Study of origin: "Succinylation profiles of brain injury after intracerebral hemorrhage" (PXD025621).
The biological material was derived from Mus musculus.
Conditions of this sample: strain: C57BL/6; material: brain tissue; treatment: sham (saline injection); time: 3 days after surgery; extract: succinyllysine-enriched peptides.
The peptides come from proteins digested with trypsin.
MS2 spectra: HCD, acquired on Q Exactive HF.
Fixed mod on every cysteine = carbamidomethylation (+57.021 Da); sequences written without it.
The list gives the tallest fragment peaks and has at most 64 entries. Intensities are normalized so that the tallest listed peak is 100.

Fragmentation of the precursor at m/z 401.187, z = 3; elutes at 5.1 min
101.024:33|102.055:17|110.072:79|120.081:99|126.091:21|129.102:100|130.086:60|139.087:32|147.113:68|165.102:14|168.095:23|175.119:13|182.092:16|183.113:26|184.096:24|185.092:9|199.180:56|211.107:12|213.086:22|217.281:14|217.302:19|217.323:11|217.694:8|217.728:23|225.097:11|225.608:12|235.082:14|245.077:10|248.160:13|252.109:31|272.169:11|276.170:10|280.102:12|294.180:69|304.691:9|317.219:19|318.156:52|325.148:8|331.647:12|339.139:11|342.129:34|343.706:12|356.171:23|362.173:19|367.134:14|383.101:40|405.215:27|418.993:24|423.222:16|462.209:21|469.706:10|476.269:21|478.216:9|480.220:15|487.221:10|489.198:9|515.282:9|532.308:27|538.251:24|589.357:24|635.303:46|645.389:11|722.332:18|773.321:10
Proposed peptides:
1) K[Succinyl]NHSPDEFK 0.99
Modifications: succinylation on K1 | Molecular formula: C52H76N14O19 | Theoretical neutral mass: 1200.5411 Da | From protein: Enoyl-[acyl-carrier-protein] reductase, mitochondrial (Mecr, Q9DCS3) | Taxon: Mus musculus | Measured neutral mass: 1200.539 Da | Order not shown by the fragments: N2-H3
Peak annotations: 147.113 -> y1 | 294.180 -> y2 | 423.222 -> y3 | 538.251 -> y4 | 635.303 -> y5 | 318.156 -> y5^2+ | 722.332 -> y6 | 487.221 -> y8^2+ | 480.220 -> b3 | 129.102 -> y1-18 | 130.086 -> y1-17 | 276.170 -> y2-18 | 405.215 -> y3-18 | 478.216 -> y8-18^2+ | 325.148 -> b2-18 | 462.209 -> b3-18 | 339.139 -> int. NHS | 342.129 -> int. PDE | 489.198 -> int. PDEF | 102.055 -> imm E | 110.072 -> imm H | 120.081 -> imm F